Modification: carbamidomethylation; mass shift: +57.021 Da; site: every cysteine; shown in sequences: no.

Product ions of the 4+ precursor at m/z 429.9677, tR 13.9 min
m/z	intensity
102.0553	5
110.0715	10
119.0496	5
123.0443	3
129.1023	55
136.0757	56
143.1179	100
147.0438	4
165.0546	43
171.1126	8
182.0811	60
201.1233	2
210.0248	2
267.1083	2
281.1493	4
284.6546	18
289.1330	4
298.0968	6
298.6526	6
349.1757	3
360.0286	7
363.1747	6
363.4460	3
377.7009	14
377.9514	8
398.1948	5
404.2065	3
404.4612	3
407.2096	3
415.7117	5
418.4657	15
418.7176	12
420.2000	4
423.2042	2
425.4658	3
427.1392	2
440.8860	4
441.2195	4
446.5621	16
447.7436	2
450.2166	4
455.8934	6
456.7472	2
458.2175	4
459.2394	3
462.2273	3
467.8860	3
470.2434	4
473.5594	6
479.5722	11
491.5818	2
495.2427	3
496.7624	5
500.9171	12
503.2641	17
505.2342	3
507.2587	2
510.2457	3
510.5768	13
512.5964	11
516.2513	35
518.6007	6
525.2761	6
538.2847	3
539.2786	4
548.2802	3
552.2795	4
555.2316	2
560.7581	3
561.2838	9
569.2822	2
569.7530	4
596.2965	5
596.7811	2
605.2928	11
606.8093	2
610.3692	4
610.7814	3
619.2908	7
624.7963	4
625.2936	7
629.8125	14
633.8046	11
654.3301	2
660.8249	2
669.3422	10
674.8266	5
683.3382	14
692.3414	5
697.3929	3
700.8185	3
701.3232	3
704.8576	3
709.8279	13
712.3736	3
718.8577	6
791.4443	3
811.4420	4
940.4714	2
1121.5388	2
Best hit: GIKCHENSPRKEVY, probability 0.99
PTMs: only the fixed ones | Elemental formula: C73H117N23O23S | Precursor mass error: +0.2 ppm | Explained intensity: 49% | Bond coverage: 12 of 13 | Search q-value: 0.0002 | Taxon: Homo sapiens | Neutral mass: 1715.842 Da | Residues whose order the peaks leave open: P9-R10
Peak identities: [(102.0553, "imm E"), (110.0715, "imm H"), (136.0757, "imm Y"), (143.1179, "a2"), (171.1126, "b2"), (182.0811, "y1"), (267.1083, "int(HE)"), (281.1493, "y2"), (289.1330, "int(KC)"), (298.0968, "int(CH)"), (298.6526, "b5++"), (363.1747, "b6++"), (415.7117, "y13++++"), (420.2000, "b7++"), (425.4658, "precursor-H2O++++"), (427.1392, "int(CHE)"), (459.2394, "b4"), (473.5594, "y11+++"), (479.5722, "b12+++"), (496.7624, "y8++"), (512.5964, "b13+++"), (516.2513, "y12+++"), (538.2847, "y4"), (539.2786, "int(IKCH)"), (552.2795, "y9-H2O++"), (555.2316, "int(KCHE)"), (561.2838, "y9++"), (596.2965, "b5"), (610.3692, "int(PRKEV)"), (629.8125, "y10++"), (654.3301, "b11++"), (700.8185, "y11-H2O++"), (701.3232, "y11-H2O++ isotope"), (709.8279, "y11++"), (718.8577, "b12++"), (791.4443, "y6")]

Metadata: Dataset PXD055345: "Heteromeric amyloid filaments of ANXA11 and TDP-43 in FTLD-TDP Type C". The sample was taken from Homo sapiens. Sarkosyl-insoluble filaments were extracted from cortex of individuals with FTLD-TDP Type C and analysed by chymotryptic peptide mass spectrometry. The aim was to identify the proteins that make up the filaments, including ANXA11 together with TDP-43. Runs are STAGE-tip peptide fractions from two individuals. Sample details: material: prefrontal cortex, sarkosyl-insoluble filament extract; clinical group: FTLD-TDP type C; extract: sarkosyl-insoluble, chymotrypsin digest; fraction: 2. Protein cleavage by chymotrypsin. Instrument: Q Exactive Plus, HCD.